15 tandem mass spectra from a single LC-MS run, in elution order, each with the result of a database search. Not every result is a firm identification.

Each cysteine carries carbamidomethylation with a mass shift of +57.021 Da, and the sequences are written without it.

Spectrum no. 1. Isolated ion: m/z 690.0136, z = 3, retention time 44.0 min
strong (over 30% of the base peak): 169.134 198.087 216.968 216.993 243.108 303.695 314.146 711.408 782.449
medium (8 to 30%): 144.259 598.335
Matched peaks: y5 at 598.335; y6 at 711.408; y7 at 782.449; b2 at 243.108; b3 at 314.146
Leading candidate: QNAPVSSSAEDTVALNHLSK [90%]
Modified residues: none
Theoretical neutral mass: 2067.0233 Da
Mass error: -2.1 ppm
Neutral mass: 2067.019 Da

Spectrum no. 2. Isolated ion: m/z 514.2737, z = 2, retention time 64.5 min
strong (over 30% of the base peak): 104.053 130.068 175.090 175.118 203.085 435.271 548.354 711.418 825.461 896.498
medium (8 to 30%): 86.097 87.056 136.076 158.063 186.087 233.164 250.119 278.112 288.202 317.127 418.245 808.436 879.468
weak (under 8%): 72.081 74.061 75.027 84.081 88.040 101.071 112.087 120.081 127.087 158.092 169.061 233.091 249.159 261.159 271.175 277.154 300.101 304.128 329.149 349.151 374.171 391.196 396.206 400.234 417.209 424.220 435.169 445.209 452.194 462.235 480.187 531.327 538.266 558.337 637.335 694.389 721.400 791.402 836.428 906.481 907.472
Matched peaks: y1 at 175.118; y2 at 288.202; y3 at 435.271; y4 at 548.354; y5 at 711.418; y6 at 825.461; y7 at 896.498; b2 at 203.085; b3 at 317.127; b4 at 480.187; y1-NH3 at 158.092; y2-NH3 at 271.175; y3-NH3 at 418.245; y4-NH3 at 531.327; y5-NH3 at 694.389; y6-NH3 at 808.436; y7-NH3 at 879.468; b3-NH3 at 300.101; a2 at 175.090; a4 at 452.194; internal AN at 186.087; internal IF-CO at 233.164; internal YI-CO at 249.159; internal NY-CO at 250.119; internal IF at 261.159; internal YI at 277.154; internal NY at 278.112; internal ANY at 349.151; internal NYI at 391.196; internal YIF at 424.220; internal ANYI at 462.235; internal NYIF at 538.266; Imm-L/I at 86.097; Imm-N at 87.056; Imm-M at 104.053; Imm-R-NH3 at 112.087; Imm-F at 120.081; Imm-Y at 136.076
Leading candidate: MANYIFIR [99%]
Modified residues: none
Theoretical neutral mass: 1026.5321 Da
Mass error: +0.8 ppm
Neutral mass: 1026.533 Da

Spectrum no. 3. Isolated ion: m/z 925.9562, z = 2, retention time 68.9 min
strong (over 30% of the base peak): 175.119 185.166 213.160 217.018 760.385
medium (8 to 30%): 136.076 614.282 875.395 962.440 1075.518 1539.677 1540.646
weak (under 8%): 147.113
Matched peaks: y1 at 147.113; y7 at 760.385; y8 at 875.395; y9 at 962.440; y10 at 1075.518; y14 at 1539.677; b2 at 213.160; a2 at 185.166; Imm-Y at 136.076
Leading candidate: VIVDGYELSDPSTNVDK [90%]
Modified residues: none
Theoretical neutral mass: 1849.8945 Da
Mass error: +1.8 ppm
Neutral mass: 1849.898 Da

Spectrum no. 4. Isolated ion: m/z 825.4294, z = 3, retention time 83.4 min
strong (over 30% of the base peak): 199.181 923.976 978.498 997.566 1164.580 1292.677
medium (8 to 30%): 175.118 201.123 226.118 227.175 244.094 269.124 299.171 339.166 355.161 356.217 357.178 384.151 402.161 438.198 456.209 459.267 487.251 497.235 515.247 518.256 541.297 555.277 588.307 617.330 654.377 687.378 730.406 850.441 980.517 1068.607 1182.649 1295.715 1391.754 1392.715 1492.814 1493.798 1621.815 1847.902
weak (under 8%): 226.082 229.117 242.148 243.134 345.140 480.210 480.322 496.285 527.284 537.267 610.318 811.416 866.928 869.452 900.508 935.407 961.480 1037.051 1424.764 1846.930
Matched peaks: y1 at 175.118; y4 at 459.267; y5 at 588.307; y6 at 687.378; y7 at 850.441; y8 at 978.498; y9 at 1164.580; y10 at 1292.677; y11 at 1391.754; y13 at 1621.815; y13++ at 811.416; y15 at 1846.930; y15++ at 923.976; y16++ at 980.517; y17++ at 1037.051; b4 at 402.161; b5 at 515.247; y8-NH3 at 961.480; y14-NH3++ at 866.928; b3-H2O at 269.124; b4-H2O at 384.151; b5-H2O at 497.235; b6-H2O at 610.318; a5 at 487.251; internal TV at 201.123; internal PQ at 226.118; internal DI at 229.117; internal QD at 244.094; internal TQD at 345.140; internal PQE at 355.161; internal QDI at 357.178; internal PQET at 456.209; internal PQETV at 555.277
Leading candidate: GTQDILPQETVKWQYVENVAR [99%]
Modified residues: none
Theoretical neutral mass: 2473.2601 Da
Mass error: +2.5 ppm
Neutral mass: 2473.266 Da
Likely co-fragmented peptide: LLELNAPGIIVQNEK, 2+, precursor 825.97. Ions: b2 at 227.175; b3 at 356.217; y4 at 518.256; b6 at 654.377; y6 at 730.406; y8 at 900.508; y9 at 997.566; y10 at 1068.607; y11 at 1182.649; y13 at 1424.764

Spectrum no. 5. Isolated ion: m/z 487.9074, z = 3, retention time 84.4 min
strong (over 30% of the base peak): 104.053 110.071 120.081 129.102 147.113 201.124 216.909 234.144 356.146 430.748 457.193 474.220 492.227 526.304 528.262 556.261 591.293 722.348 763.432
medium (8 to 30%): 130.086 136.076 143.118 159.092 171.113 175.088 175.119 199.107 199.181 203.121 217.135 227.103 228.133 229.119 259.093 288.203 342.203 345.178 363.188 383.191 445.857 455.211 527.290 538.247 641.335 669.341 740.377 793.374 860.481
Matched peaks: y1 at 147.113; y2 at 234.144; y3 at 363.188; y4 at 492.227; y5 at 591.293; y6 at 722.348; y7 at 793.374; b2 at 199.107; b4 at 457.193; b5 at 556.261; b6 at 669.341; b7 at 740.377; y1-H2O at 129.102; y1-NH3 at 130.086; y3-H2O at 345.178; y4-H2O at 474.220; b5-H2O at 538.247; a2 at 171.113; a5 at 528.262; internal EV-CO at 201.124; internal PE at 227.103; internal EV at 229.119; internal EE at 259.093; internal EVL at 342.203; internal PEE at 356.146; internal PEEV at 455.211; Imm-M at 104.053
Leading candidate: TPEEVLAMVEESK [99%]
Modified residues: none
Theoretical neutral mass: 1460.7069 Da
Mass error: -4.4 ppm
Neutral mass: 1460.700 Da

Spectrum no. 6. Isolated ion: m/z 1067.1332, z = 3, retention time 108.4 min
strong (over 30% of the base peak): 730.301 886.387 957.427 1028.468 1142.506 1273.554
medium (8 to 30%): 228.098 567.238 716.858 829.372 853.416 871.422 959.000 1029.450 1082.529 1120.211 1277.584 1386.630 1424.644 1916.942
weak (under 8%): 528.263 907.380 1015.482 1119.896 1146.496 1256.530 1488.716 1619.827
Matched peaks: y4 at 567.238; y5 at 730.301; y6 at 829.372; y7 at 886.387; y8 at 957.427; y9 at 1028.468; y10 at 1142.506; y11 at 1273.554; y12 at 1386.630; b8 at 871.422; b10 at 1015.482; b12 at 1277.584; b13 at 1424.644; b16++ at 907.380; b18++ at 1029.450; y11-NH3 at 1256.530; b8-H2O at 853.416
Leading candidate: MVSTHTTIGSFDFDNCLMNAAGVYCMTR [90%]
Modified residues: only the fixed ones
Theoretical neutral mass: 3198.3701 Da
Mass error: +2.4 ppm
Neutral mass: 3198.378 Da

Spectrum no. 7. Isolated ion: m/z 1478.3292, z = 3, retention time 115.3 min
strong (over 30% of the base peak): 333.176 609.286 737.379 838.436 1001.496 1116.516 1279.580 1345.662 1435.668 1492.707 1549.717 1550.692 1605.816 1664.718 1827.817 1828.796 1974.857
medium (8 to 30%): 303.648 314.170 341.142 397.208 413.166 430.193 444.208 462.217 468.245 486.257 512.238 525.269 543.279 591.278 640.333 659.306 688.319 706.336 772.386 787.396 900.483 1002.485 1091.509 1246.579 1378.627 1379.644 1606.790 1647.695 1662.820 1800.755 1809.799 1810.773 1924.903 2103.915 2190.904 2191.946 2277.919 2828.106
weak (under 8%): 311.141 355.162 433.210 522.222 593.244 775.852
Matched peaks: y3 at 333.176; y4 at 462.217; y5 at 609.286; y6 at 737.379; y7 at 838.436; y8 at 1001.496; y9 at 1116.516; y10 at 1279.580; y11 at 1378.627; y12 at 1435.668; y13 at 1549.717; y14 at 1664.718; y15 at 1827.817; y16 at 1974.857; y17 at 2103.915; b3 at 314.170; b5 at 486.257; b6 at 543.279; b7 at 706.336; b12 at 1246.579; b13 at 1345.662; b14 at 1492.707; b15 at 1605.816; b16 at 1662.820; b18 at 1924.903; y4-H2O at 444.208; y5-H2O at 591.278; y14-NH3 at 1647.695; y15-H2O at 1809.799; y15-NH3 at 1810.773; b4-H2O at 397.208; b5-H2O at 468.245; b6-H2O at 525.269; b7-H2O at 688.319; internal PGEE at 413.166
Leading candidate: AIETAGYKPGEEVFLGFDCASSEFYDNGVYDYTKFEGEK [99%]
Modified residues: only the fixed ones
Theoretical neutral mass: 4431.9682 Da
Mass error: -0.5 ppm
Neutral mass: 4431.966 Da

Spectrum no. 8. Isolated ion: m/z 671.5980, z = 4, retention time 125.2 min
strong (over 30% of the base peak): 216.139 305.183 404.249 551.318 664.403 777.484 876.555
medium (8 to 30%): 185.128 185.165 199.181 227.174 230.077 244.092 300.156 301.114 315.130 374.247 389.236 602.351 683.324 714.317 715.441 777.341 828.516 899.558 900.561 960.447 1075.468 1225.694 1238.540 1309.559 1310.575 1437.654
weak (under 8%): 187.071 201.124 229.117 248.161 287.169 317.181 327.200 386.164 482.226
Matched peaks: y2 at 248.161; y3 at 305.183; y4 at 404.249; y5 at 551.318; y6 at 664.403; y7 at 777.484; y8 at 876.555; b2 at 185.128; b3 at 300.156; b7 at 777.341; b12++ at 683.324; y3-H2O at 287.169; b5-NH3 at 482.226; internal AD at 187.071; internal IL-CO at 199.181; internal IL at 227.174; internal ND at 230.077; internal DQ at 244.092; internal AND at 301.114; internal ADQ at 315.130; internal ILF at 374.247; internal ADQA at 386.164
Leading candidate: LADQAYDFVRDAAANDAVILFVGTK [90%]
Modified residues: none
Theoretical neutral mass: 2682.3653 Da
Mass error: -0.9 ppm
Neutral mass: 2682.363 Da

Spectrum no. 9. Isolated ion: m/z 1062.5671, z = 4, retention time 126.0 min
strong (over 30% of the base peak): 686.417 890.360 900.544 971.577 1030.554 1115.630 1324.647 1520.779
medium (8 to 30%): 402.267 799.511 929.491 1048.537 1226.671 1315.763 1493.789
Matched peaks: y4 at 402.267; y7 at 686.417; y8 at 799.511; y9 at 900.544; y10 at 971.577; y12 at 1115.630; b9 at 1048.537; b11 at 1324.647; b13 at 1520.779
Leading candidate: EKFTSLLNDYLPVPDVKDYIVTPAVAENGSATLGNLALAK [60%]
Neutral mass: 4246.239 Da

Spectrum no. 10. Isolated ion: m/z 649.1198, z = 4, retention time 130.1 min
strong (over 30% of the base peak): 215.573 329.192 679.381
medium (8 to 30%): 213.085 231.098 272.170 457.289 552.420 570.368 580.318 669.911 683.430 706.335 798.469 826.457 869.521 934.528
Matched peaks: y3 at 329.192; y4 at 457.289; y5 at 570.368; y7 at 798.469; y8 at 869.521; y12++ at 669.911
Leading candidate: VATEVNLGQETLKDIIADLLKPGR [90%]
Modified residues: none
Theoretical neutral mass: 2592.4487 Da
Mass error: +0.5 ppm
Neutral mass: 2592.450 Da

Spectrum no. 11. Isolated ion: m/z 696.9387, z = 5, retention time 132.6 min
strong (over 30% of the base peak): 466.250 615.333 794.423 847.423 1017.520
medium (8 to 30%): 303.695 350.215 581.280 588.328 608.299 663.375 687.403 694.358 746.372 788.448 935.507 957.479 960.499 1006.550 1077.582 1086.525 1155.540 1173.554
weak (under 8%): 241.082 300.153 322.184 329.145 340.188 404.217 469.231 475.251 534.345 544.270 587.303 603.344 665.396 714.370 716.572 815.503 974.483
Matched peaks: y5 at 615.333; y6 at 746.372; y7 at 847.423; y8 at 960.499; y9 at 1017.520; b3 at 350.215; b5 at 534.345; b6 at 663.375; b7 at 794.423; b8 at 957.479; b9 at 1086.525; b10 at 1173.554; b10-H2O at 1155.540; internal LHA at 322.184
Leading candidate: VLHALEMYESLQASIEEGDSNFGITMPEIEK [90%]
Modified residues: none
Theoretical neutral mass: 3479.6476 Da
Mass error: +2.7 ppm
Neutral mass: 3479.657 Da

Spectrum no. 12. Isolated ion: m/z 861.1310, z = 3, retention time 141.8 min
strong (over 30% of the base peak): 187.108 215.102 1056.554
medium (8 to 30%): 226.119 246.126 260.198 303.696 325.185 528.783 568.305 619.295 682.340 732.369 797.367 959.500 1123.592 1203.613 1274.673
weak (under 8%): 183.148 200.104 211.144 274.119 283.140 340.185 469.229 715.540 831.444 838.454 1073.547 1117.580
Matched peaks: y2 at 260.198; y5 at 619.295; y6 at 732.369; y7 at 831.444; y9 at 959.500; y10 at 1056.554; y10++ at 528.783; y11 at 1203.613; y12 at 1274.673; b2 at 215.102; b11 at 1123.592; a2 at 187.108; internal PI-CO at 183.148; internal PI at 211.144; internal PGA at 226.119; internal PGAV at 325.185; internal PIE at 340.185; internal PIEE at 469.229
Leading candidate: DVAPIEEVKAAIAAFPGAVLEDDIK [90%]
Modified residues: none
Theoretical neutral mass: 2580.3687 Da
Mass error: +1.0 ppm
Neutral mass: 2580.371 Da

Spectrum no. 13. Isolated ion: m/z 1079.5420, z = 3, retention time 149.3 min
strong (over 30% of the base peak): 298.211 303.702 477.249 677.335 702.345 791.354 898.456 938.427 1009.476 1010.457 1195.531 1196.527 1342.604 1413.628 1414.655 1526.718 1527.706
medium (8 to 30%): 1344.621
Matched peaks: y4 at 477.249; y6 at 677.335; y7 at 791.354; y8 at 938.427; y9 at 1009.476; y11 at 1195.531; y12 at 1342.604; y13 at 1413.628; y14 at 1526.718; b3 at 298.211; b7 at 702.345; b9 at 898.456; y11 13C at 1196.527
Leading candidate: ALLMGSEPVLANSENAILAFDAAFNAEQAMK [90%]
Modified residues: none
Theoretical neutral mass: 3235.5893 Da
Mass error: +4.6 ppm
Neutral mass: 3235.604 Da

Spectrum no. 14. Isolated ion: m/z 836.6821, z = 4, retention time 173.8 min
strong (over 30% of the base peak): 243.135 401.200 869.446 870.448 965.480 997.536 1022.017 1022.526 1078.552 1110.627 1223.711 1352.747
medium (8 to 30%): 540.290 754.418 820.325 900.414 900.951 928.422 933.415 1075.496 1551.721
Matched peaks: y4 at 540.290; y6 at 754.418; y7 at 869.446; y8 at 997.536; y9 at 1110.627; y10 at 1223.711; y11 at 1352.747; y15++ at 900.951; y16++ at 965.480; y17++ at 1022.017; y18++ at 1078.552; b4 at 401.200; b10 at 928.422; b11 at 1075.496; y17++ 13C at 1022.526
Leading candidate: SALELGGNDAFLILEDADFELLKDTIFFAR [90%]
Modified residues: none
Theoretical neutral mass: 3342.7024 Da
Mass error: -0.9 ppm
Neutral mass: 3342.699 Da

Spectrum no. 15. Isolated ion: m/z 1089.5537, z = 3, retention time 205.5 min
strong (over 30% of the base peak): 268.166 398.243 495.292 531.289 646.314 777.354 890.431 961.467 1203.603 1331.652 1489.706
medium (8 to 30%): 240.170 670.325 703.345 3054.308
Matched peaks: y4 at 531.289; y5 at 646.314; y6 at 777.354; y7 at 890.431; y8 at 961.467; y10 at 1203.603; y11 at 1331.652; y13 at 1489.706; b5 at 495.292; internal LPG at 268.166
Leading candidate: NLPGIPQDFLSVFFTTSAQLEALMDELNR [90%]
Modified residues: none
Theoretical neutral mass: 3265.6329 Da
Mass error: +1.9 ppm
Neutral mass: 3265.639 Da

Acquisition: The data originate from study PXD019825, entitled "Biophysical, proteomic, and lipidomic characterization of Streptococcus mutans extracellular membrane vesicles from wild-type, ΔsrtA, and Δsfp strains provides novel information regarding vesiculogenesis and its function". Biological source: Streptococcus mutans serotype C. Enzymatic digestion was performed using trypsin. Mass spectrometer: Q Exactive HF.